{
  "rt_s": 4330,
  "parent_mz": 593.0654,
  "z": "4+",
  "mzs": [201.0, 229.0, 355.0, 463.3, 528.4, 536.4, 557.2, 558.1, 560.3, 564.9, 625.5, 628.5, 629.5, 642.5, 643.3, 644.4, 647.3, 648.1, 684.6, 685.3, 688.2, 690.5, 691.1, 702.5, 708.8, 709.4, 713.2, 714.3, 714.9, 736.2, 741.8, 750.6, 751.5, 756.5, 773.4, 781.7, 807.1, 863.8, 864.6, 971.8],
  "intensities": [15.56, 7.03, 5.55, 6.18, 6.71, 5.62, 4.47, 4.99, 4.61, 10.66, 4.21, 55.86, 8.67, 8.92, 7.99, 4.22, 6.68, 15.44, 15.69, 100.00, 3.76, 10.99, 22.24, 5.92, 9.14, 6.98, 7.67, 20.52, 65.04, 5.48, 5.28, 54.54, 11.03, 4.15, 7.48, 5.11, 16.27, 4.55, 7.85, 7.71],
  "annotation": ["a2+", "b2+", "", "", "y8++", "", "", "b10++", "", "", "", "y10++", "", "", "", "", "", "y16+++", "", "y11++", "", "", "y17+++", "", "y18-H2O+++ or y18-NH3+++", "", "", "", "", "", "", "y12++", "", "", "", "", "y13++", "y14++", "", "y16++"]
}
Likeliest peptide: DLAKSKNLMLTVYQNRRFDG (99%)
Modified residues: none
Theoretical neutral mass: 2368.2321 Da
Precursor error: +0.1 ppm
Explained intensity: 55%
Cleavages seen: 9 of 19
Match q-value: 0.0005
Organism: Schizosaccharomyces pombe
Neutral mass: 2368.232 Da

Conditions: organism=Schizosaccharomyces pombe OY26. Digested with Asp-N. The instrument in this experiment was LTQ Orbitrap Elite; ions were fragmented by CID. The fragment scans are low resolution (about ±0.5 m/z).